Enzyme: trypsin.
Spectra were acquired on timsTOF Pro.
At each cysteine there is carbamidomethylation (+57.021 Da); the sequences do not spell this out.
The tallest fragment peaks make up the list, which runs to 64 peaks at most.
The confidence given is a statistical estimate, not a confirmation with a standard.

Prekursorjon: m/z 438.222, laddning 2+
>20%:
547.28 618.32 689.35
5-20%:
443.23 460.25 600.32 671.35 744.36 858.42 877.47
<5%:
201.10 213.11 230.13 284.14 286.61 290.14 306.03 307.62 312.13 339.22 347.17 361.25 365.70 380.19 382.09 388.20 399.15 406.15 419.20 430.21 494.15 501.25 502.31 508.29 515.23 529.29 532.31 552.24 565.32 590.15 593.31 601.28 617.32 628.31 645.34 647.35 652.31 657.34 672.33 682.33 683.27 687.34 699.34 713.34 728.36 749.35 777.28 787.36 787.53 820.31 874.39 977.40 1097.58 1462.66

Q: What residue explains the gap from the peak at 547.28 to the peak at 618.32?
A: The spacing of 71.04 matches alanine (A), whose residue mass is 71.04.

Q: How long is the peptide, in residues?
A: The peptide has 8 residues.

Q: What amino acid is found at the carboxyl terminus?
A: Arginine (R)

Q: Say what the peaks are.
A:
- y2 +DR, 290.14
- y3 +G, 347.17
- y4 +L, 460.25
- y5 +S, 547.28
- y6 +A, 618.32
- y7 +A, 689.35
- y4-NH3, 443.23
- y7-H2O, 671.35
- y7-NH3, 672.33
- a2, 230.13

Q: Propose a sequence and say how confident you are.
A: {"WAASLGDR": "99%"}

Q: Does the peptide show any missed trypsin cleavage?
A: There are none.

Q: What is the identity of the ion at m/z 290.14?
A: m/z 290.14 is assigned as y2, that is, the last 2 residues (DR), charge 1+.

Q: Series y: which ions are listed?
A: y2, y3, y4, y5, y6 and y7.